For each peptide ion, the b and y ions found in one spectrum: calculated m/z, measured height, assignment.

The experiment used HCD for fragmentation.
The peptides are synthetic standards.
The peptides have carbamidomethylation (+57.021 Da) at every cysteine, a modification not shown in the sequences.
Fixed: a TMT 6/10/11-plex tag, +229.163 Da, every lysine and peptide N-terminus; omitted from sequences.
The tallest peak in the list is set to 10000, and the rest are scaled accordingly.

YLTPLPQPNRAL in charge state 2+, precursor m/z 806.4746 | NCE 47
-----
[132.102,100] = y1
[203.139,200] = y2
[359.240,700] = y3
[393.234,10000] = b1
[473.283,200] = y4
[506.318,4500] = b2
[570.336,1801] = y5
[607.365,4800] = b3
[698.394,100] = y6
[704.418,200] = b4
[705.409,100] = b10^2+
[795.447,1600] = y7
[817.502,1500] = b5
[908.531,200] = y8
[1005.584,1200] = y9
[1106.632,400] = y10
[1219.716,300] = y11
-----

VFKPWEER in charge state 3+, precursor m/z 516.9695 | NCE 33
-----
[175.119,4199] = y1
[304.162,7998] = y2
[329.239,1100] = b1
[358.672,100] = y5^2+
[417.286,3501] = b3^2+
[433.204,200] = y3
[465.812,200] = b4^2+
[476.307,300] = b2
[537.301,500] = y6^2+
[558.852,2400] = b5^2+
[610.835,1899] = y7^2+
[623.373,10000] = b6^2+
[687.895,3501] = b7^2+
[716.336,1000] = y5
[833.565,100] = b3
-----

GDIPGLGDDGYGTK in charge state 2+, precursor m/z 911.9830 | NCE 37
-----
[287.192,400] = b1
[376.276,1200] = y1
[402.219,10000] = b2
[477.323,600] = y2
[515.303,2500] = b3
[534.345,1300] = y3
[612.355,300] = b4
[654.835,300] = y11^2+
[669.377,600] = b5
[697.408,400] = y4
[754.430,2800] = y5
[782.461,400] = b6
[839.482,100] = b7
[869.457,1000] = y6
[954.509,500] = b8
[984.484,200] = y7
[1041.505,600] = y8
[1069.536,600] = b9
[1126.558,100] = b10
[1154.589,300] = y9
[1211.611,300] = y10
[1289.621,100] = b11
[1308.663,1400] = y11
[1421.747,200] = y12
-----

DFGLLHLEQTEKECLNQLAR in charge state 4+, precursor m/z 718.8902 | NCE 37
-----
[175.119,1700] = y1
[246.156,300] = y2
[345.197,800] = b1
[359.240,400] = y3
[456.761,6802] = b6^2+
[487.299,400] = y4
[492.266,300] = b2
[513.303,1200] = b7^2+
[549.287,2500] = b3
[577.824,1600] = b8^2+
[601.342,500] = y5
[624.021,200] = b12^3+
[641.853,600] = b9^2+
[654.349,100] = y14^3+
[662.371,7798] = b4
[667.035,200] = b13^3+
[680.882,1200] = y9^2+
[692.377,200] = b10^2+
[700.035,1500] = y15^3+
[720.378,200] = b14^3+
[745.403,900] = y10^2+
[756.898,100] = b11^2+
[758.073,100] = b15^3+
[775.455,10000] = b5
[795.927,1801] = y11^2+
[796.087,200] = b16^3+
[838.774,100] = b17^3+
[843.455,200] = y19^3+
[859.956,2300] = y12^2+
[874.456,600] = y7
[876.468,100] = b18^3+
[900.147,200] = b19^3+
[912.514,500] = b6
[924.478,4700] = y13^2+
[981.020,3799] = y14^2+
[1003.499,400] = y8
[1049.549,700] = y15^2+
-----

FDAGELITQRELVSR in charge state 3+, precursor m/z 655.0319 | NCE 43
-----
[175.119,8701] = y1
[262.151,2500] = y2
[361.219,1400] = y3
[377.239,1801] = b1
[380.227,300] = y6^2+
[444.257,500] = y7^2+
[474.303,2700] = y4
[492.266,5801] = b2
[494.780,300] = y8^2+
[551.322,300] = y9^2+
[563.303,2100] = b3
[603.346,2000] = y5
[607.864,1600] = y10^2+
[620.324,4299] = b4
[672.386,100] = y11^2+
[680.875,700] = b10^2+
[700.896,400] = y12^2+
[736.415,3000] = y13^2+
[745.396,900] = b11^2+
[749.367,10000] = b5
[793.928,500] = y14^2+
[801.938,500] = b12^2+
[851.472,200] = b13^2+
[862.451,3101] = b6
[894.988,500] = b14^2+
[975.535,600] = b7
[988.553,100] = y8
-----

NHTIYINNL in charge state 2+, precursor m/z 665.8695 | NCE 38
-----
[132.102,349] = y1
[246.145,1047] = y2
[344.213,2325] = b1
[348.206,9534] = b4^2+
[360.188,698] = y3
[429.737,8024] = b5^2+
[481.272,4651] = b2
[486.279,814] = b6^2+
[543.301,814] = b7^2+
[582.320,9534] = b3
[600.322,233] = b8^2+
[695.404,10000] = b4
[858.467,7093] = b5
[971.551,1163] = b6
[1085.594,581] = b7
-----

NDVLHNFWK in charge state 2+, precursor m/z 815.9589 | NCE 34
-----
[344.213,1100] = b1
[376.276,9302] = y1
[459.240,10000] = b2
[461.751,1100] = b6^2+
[480.766,800] = y5^2+
[558.308,6802] = b3
[562.355,4099] = y2
[671.393,6401] = b4
[709.423,3601] = y3
[808.451,5000] = b5
[823.466,4900] = y4
[922.494,3101] = b6
[960.525,3899] = y5
[1069.563,2100] = b7
[1073.609,3000] = y6
[1172.678,2000] = y7
[1255.642,1400] = b8
-----

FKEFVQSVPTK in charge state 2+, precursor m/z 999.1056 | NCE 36
-----
[376.276,2600] = y1
[377.239,600] = b1
[477.323,300] = y2
[555.342,400] = b5^2+
[574.376,10000] = y3
[619.371,700] = b6^2+
[662.887,1700] = b7^2+
[673.445,700] = y4
[712.421,1000] = b8^2+
[734.497,1200] = b2
[760.477,700] = y5
[810.990,400] = y10^2+
[863.539,1700] = b3
[888.535,600] = y6
[987.604,500] = y7
[1010.608,1400] = b4
[1109.676,1600] = b5
[1134.672,500] = y8
[1237.734,2500] = b6
[1263.715,300] = y9
[1324.767,2700] = b7
[1423.835,1899] = b8
-----

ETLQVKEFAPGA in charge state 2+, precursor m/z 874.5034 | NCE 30
-----
[244.129,2100] = y3
[315.166,400] = y4
[359.213,700] = b1
[460.260,600] = b2
[573.345,500] = b3
[579.368,600] = b6^2+
[643.890,1801] = b7^2+
[701.403,600] = b4
[717.424,3999] = b8^2+
[752.942,10000] = b9^2+
[800.472,400] = b5
[801.469,500] = b10^2+
[829.980,300] = b11^2+
[948.535,300] = y7
[1047.604,200] = y8
[1175.662,200] = y9
[1433.840,200] = b8
[1504.878,400] = b9
-----

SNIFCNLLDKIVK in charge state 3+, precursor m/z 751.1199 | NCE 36
-----
[317.202,667] = b1
[376.276,3333] = y1
[431.245,1333] = b2
[473.347,10000] = y4^2+
[475.344,2000] = y2
[530.860,1333] = y5^2+
[544.329,2000] = b3
[587.402,1333] = y6^2+
[588.428,1333] = y3
[691.398,1333] = b4
[780.981,1333] = y9^2+
[832.466,2000] = b10^2+
[851.428,667] = b5
[854.515,2000] = y10^2+
[889.008,2000] = b11^2+
[911.057,667] = y11^2+
[938.542,1333] = b12^2+
[945.686,667] = y4
[965.471,1333] = b6
[968.079,667] = y12^2+
[1060.713,1333] = y5
[1078.555,1333] = b7
[1173.797,667] = y6
[1191.639,667] = b8
[1306.666,3999] = b9
-----